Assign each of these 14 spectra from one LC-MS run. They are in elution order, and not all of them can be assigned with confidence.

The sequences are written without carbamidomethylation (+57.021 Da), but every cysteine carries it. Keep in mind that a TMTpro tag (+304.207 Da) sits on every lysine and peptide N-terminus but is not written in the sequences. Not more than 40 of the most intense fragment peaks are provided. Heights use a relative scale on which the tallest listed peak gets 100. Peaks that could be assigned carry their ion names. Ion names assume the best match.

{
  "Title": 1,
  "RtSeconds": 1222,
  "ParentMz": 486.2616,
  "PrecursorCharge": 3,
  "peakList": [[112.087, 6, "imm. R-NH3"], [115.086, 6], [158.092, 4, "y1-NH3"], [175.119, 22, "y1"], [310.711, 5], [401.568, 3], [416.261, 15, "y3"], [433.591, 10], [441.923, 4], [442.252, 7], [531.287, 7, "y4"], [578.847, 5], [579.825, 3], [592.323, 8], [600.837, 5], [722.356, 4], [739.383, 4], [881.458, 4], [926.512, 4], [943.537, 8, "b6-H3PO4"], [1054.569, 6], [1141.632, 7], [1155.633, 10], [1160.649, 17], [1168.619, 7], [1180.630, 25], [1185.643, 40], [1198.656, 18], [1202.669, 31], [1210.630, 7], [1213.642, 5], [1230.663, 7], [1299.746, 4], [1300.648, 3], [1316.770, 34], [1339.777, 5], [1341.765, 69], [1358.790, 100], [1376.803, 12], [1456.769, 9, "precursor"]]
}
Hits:
1. RAAS[Phospho]RDQLR (good)
Modifications: phosphorylation on S4; Intensity explained: 13%; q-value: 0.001; Residues whose order the peaks leave open: R1-R5, Q7-L8

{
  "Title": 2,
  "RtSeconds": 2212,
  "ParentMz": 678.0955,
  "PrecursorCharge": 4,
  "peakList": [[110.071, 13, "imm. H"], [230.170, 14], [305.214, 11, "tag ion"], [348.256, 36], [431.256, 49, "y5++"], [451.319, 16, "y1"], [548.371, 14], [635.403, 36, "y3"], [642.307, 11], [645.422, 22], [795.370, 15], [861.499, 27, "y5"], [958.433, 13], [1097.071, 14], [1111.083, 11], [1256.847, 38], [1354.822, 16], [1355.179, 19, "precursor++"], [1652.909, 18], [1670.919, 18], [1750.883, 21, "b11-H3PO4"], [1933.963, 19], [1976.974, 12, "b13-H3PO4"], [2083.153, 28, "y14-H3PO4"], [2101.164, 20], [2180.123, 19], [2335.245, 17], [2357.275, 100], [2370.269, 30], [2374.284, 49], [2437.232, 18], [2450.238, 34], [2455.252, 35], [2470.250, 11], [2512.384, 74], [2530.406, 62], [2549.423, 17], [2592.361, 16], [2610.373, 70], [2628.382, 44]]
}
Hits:
1. GS[Phospho]PHSEGGKRS[Phospho]PEPSK (tentative)
2. GSPHS[Phospho]EGGKRS[Phospho]PEPSK (speculative)
3. GS[Phospho]PHS[Phospho]EGGKRSPEPSK (speculative)

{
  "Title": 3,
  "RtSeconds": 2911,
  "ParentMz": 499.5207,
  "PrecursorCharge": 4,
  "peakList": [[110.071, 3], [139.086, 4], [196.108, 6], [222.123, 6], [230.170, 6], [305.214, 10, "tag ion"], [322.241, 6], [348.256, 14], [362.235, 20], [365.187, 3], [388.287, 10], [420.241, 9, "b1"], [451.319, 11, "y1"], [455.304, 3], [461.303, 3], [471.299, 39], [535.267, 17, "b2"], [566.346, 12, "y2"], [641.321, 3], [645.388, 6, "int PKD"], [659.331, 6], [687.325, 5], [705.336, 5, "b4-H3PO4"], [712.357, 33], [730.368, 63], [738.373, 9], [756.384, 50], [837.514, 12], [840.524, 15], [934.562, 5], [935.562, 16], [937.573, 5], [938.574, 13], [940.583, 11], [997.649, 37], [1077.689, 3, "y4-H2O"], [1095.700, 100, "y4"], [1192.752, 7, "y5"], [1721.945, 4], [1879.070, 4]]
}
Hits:
1. DDTS[Phospho]PPKDK (good)
2. DDT[Phospho]SPPKDK (speculative)
Modifications: phosphorylation on S4; Intensity explained: 30%; Residues whose order the peaks leave open: T3-S4, P6-K7

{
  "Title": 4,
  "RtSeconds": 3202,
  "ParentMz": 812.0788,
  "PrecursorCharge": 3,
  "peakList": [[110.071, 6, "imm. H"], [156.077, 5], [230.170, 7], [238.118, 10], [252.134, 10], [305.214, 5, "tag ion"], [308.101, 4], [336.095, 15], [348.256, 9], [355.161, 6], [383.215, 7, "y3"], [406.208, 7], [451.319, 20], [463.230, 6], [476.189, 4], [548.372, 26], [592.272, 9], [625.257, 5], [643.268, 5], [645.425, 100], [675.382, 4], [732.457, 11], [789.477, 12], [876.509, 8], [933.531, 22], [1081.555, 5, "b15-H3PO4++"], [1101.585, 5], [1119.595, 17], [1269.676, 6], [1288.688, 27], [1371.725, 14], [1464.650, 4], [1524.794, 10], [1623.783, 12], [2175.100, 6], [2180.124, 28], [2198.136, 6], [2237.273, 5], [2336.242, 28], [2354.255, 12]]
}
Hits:
1. HGSKYLATAS[Phospho]TMDHAR (speculative)
2. HGSKYLAT[Phospho]ASTMDHAR (speculative)
3. HGS[Phospho]KYLATASTMDHAR (speculative)
4. HGSKY[Phospho]LATASTMDHAR (speculative)

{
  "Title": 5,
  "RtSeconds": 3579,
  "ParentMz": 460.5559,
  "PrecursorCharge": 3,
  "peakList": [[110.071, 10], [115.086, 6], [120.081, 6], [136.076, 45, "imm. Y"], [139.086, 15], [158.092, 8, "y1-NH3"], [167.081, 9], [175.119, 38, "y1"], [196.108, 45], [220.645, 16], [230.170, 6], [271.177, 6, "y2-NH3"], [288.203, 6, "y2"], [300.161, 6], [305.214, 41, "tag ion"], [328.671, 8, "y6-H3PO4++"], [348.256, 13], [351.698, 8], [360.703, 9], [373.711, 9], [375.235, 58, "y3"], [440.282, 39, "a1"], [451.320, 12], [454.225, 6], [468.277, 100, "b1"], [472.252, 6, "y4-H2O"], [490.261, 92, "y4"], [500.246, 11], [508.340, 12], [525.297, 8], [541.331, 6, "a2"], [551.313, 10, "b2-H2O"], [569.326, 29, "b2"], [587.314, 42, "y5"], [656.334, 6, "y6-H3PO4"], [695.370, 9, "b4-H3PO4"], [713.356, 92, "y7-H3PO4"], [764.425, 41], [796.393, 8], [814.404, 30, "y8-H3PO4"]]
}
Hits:
1. YTGS[Phospho]PDSLR (firm)
Modifications: phosphorylation on S4; Intensity explained: 73%; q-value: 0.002; Residues whose order the peaks leave open: G3-S4

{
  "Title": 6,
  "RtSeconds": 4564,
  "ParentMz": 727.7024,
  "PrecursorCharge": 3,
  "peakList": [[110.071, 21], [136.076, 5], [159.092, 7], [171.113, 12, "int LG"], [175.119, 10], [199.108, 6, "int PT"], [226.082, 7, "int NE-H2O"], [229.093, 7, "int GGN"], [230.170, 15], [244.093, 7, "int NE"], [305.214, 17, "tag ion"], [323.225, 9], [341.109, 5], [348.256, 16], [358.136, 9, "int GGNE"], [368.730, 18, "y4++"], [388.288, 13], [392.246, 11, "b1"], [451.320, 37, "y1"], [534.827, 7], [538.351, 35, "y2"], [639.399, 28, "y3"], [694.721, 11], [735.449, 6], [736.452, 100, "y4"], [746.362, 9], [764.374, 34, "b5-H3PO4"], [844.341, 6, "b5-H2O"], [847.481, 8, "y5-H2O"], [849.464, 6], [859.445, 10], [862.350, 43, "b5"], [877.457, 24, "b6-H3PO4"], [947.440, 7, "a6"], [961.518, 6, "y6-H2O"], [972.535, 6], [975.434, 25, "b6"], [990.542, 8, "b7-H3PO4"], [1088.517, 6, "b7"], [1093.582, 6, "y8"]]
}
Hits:
1. SSS[Phospho]SEILGGNEPTSK (tentative)
2. SS[Phospho]SSEILGGNEPTSK (tentative)
3. SSSS[Phospho]EILGGNEPTSK (speculative)

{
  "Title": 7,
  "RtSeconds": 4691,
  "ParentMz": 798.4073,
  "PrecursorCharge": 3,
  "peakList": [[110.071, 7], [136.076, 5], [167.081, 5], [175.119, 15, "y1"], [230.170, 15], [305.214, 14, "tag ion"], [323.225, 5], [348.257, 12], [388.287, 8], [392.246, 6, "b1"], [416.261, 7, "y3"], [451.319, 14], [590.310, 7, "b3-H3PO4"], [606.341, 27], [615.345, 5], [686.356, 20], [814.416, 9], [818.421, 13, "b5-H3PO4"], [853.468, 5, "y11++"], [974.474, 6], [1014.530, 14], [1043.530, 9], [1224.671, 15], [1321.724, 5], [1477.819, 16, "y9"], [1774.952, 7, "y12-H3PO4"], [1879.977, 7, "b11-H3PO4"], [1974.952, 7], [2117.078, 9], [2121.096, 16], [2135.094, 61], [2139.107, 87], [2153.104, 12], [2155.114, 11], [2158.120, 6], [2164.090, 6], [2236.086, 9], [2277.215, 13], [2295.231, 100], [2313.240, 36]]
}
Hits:
1. SES[Phospho]LDEEEKLELQR (good)
Modifications: phosphorylation on S3; Intensity explained: 14%; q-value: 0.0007; Residues whose order the peaks leave open: E2-S3, L4-D5, E6-E11, L12-Q13

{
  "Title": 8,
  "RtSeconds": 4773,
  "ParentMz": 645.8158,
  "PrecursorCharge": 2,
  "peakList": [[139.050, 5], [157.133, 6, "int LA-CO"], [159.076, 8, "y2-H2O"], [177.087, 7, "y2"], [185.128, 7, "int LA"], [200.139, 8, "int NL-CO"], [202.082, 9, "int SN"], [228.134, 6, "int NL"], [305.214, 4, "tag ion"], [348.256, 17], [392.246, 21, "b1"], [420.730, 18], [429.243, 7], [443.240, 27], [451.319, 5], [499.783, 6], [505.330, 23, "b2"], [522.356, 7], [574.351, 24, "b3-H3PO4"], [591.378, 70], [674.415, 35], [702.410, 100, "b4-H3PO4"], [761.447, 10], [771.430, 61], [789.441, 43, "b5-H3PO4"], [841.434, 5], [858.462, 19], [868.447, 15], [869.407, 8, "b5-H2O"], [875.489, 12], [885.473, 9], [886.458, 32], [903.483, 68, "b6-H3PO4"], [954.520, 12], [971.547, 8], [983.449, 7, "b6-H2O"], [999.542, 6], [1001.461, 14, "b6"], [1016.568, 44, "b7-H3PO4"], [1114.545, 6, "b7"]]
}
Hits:
1. SLS[Phospho]QSNLAS (firm)
Modifications: phosphorylation on S3; Intensity explained: 52%; Residues whose order the peaks leave open: S3-N6, A8-S9

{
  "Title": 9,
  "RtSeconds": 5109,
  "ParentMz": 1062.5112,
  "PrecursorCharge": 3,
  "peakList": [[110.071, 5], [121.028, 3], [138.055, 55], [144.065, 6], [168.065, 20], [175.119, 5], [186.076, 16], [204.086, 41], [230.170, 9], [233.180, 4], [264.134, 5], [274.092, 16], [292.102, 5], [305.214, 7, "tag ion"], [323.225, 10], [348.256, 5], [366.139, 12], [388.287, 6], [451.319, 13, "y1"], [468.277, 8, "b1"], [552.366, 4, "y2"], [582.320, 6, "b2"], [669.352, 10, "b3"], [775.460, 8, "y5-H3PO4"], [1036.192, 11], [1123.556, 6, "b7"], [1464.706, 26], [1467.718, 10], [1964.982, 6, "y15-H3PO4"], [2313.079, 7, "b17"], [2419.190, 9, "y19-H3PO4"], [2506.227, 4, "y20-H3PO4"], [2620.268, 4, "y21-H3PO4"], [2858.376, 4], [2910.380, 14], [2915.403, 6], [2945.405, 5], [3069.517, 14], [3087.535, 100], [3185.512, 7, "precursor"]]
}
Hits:
1. YNSPELDEEGYSIRPEEPGS[Phospho]TK (good)
Modifications: phosphorylation on S20; Intensity explained: 19%; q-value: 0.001; Residues whose order the peaks leave open: P4-D7, E8-E17, P18-S20

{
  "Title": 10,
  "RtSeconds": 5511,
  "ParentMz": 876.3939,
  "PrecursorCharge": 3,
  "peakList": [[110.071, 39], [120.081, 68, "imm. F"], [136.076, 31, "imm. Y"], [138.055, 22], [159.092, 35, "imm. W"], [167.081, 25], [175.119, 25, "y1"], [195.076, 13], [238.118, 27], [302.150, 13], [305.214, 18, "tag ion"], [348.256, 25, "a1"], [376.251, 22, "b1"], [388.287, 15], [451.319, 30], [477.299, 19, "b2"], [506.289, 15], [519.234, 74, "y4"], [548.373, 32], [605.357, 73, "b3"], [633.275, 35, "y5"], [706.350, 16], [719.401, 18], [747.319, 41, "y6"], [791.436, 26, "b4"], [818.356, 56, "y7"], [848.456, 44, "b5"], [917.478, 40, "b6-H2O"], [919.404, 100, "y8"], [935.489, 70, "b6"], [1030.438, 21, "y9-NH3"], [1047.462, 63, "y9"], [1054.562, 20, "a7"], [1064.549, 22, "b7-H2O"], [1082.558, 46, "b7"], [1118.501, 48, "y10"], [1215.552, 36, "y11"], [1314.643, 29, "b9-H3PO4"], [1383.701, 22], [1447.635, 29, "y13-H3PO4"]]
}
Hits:
1. ATQWGSFYS[Phospho]PAQTANNPCSR (firm)
Modifications: phosphorylation on S9; Intensity explained: 79%; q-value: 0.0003; Residues whose order the peaks leave open: Y8-S9, P17-S19

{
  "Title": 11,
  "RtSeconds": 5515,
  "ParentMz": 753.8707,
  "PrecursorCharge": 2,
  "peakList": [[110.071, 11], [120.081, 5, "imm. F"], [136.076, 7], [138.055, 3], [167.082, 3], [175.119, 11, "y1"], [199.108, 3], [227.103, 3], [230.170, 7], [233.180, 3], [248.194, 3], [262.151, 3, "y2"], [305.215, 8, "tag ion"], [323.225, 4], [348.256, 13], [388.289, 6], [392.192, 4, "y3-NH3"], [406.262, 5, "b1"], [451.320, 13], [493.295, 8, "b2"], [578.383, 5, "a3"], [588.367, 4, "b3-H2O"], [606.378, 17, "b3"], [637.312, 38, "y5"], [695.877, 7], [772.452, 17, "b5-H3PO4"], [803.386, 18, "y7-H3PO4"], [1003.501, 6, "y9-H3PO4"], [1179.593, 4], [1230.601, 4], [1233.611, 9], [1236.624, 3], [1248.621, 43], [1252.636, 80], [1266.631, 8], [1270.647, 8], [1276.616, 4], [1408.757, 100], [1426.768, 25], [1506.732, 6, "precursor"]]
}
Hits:
1. TSLPS[Phospho]PMFSR (firm)
Modifications: phosphorylation on S5; Intensity explained: 29%; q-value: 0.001; Residues whose order the peaks leave open: P4-S5, P6-F8

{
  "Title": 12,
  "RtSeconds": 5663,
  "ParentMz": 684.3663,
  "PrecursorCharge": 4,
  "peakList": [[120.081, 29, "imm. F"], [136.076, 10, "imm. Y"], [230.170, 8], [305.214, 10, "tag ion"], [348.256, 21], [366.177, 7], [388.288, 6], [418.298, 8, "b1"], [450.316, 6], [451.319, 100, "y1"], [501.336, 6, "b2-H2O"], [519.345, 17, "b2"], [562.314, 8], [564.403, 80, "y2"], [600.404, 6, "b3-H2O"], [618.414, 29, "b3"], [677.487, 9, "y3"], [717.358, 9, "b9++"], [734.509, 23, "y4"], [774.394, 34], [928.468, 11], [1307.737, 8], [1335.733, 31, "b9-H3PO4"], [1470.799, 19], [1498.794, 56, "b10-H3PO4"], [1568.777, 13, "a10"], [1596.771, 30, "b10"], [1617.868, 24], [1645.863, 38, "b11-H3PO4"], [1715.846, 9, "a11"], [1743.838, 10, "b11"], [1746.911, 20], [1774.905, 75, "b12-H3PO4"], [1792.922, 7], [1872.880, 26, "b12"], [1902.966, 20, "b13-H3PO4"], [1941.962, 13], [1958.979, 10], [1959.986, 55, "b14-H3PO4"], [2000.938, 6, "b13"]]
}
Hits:
1. LTVPHS[Phospho]REEYFEQGLLK (firm)
Modifications: phosphorylation on S6; Intensity explained: 78%; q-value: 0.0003; Residues whose order the peaks leave open: P4-E9

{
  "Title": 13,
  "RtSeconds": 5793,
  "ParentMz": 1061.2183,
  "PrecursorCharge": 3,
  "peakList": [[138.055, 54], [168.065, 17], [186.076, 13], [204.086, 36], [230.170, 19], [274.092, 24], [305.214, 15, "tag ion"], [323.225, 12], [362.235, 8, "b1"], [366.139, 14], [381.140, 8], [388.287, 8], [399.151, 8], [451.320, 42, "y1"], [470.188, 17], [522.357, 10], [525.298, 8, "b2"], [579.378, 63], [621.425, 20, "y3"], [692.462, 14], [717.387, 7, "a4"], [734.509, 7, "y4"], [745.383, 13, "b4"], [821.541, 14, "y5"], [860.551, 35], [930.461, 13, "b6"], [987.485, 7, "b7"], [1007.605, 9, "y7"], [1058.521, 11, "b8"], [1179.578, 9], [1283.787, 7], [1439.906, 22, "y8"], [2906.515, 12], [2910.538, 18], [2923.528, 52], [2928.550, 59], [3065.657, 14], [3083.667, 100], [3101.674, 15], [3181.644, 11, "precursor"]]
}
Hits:
1. GYGYGQGAGT[Phospho]LSMDKGESLGIK (tentative)
2. GYGYGQGAGTLS[Phospho]MDKGESLGIK (tentative)

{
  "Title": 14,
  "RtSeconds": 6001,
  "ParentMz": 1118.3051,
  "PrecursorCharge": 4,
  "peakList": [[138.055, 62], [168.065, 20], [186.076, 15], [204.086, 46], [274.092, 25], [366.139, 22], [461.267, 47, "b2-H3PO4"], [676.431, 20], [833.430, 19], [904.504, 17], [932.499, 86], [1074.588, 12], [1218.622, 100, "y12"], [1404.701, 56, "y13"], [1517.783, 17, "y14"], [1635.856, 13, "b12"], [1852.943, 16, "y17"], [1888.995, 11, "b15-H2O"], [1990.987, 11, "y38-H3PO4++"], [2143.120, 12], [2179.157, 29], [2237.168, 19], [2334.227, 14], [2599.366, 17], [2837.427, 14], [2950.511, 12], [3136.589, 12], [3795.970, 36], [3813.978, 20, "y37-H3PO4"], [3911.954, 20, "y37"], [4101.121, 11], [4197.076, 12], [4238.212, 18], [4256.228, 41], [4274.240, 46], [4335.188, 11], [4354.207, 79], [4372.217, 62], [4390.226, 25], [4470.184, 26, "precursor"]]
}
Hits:
1. SS[Phospho]PPRPQPPPPLLGTVSSPSSS[Phospho]PTHLWPSEVSAAPHPAR (speculative)
2. SS[Phospho]PPRPQPPPPLLGTVSS[Phospho]PSSSPTHLWPSEVSAAPHPAR (speculative)
3. SS[Phospho]PPRPQPPPPLLGT[Phospho]VSSPSSSPTHLWPSEVSAAPHPAR (speculative)

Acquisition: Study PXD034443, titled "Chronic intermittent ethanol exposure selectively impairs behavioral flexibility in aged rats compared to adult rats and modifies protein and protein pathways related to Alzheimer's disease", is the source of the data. Taxon: Rattus norvegicus. Sample details: material: hippocampus; time: aged (70 weeks old at start); extract: phosphopeptide enrichment; tmt mix: ethanol gavage and water gavage rats; fraction: 5. Cleaved with trypsin. Spectra from Q Exactive HF.